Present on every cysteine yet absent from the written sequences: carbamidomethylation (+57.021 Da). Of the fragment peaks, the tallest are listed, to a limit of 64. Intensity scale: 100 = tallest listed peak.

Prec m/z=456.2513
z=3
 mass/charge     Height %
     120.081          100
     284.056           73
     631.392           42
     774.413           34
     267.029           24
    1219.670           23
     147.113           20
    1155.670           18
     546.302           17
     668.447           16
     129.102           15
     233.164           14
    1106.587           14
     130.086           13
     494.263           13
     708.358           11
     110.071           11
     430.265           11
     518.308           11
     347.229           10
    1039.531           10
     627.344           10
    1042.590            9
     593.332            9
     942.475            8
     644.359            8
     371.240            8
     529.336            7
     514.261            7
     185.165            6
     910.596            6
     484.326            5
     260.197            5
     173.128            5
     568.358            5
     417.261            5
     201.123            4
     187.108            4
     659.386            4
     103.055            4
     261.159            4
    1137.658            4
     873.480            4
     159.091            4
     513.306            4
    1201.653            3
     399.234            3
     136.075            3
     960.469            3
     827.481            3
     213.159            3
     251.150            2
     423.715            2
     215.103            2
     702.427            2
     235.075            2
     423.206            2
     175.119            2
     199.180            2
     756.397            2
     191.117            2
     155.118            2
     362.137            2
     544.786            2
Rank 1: FLREIDVM(ox)SIK (secure)
Mods: oxidation on M8
Chemical formula: C61H103N15O18S
Theoretical neutral mass: 1365.7326 Da
Precursor error: -0.4 ppm
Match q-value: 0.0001
From protein: Apolipoprotein Bb, tandem duplicate 1 isoform X1 (apobb.1, A0A8M2B7H0)
Neutral mass: 1365.732 Da
Order not shown by the fragments: none
Identified fragments:
120.08  immonium F
129.10  y1-H2O
130.09  y1-NH3
147.11  y1
173.13  internal SI-CO
187.11  internal DV-CO
201.12  internal SI
215.10  internal DV
233.16  a2
235.08  internal M(ox)S
260.20  y2
261.16  b2
347.23  y3
362.14  internal DVM(ox)
399.23  internal LRE
417.26  b3
430.27  y4-CH4SO
494.26  y4
514.26  internal REID
518.31  a4
529.34  y5-CH4SO
544.79  y9-H2O++
546.30  b4
593.33  y5
631.39  a5
644.36  y6-CH4SO
659.39  b5
708.36  y6
756.40  b6-H2O
774.41  b6
873.48  b7
1042.59  y9-CH4SO
1106.59  y9
1155.67  y10-CH4SO
1201.65  y10-H2O
1219.67  y10

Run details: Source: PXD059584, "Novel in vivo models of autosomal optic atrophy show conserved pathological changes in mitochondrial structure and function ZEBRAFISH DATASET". Biological source: Danio rerio. Sample conditions: material: larval heads. Proteins were digested with trypsin. Measured on Q Exactive. Fragment peaks have been charge-reduced to 1+ wherever their charge could be determined.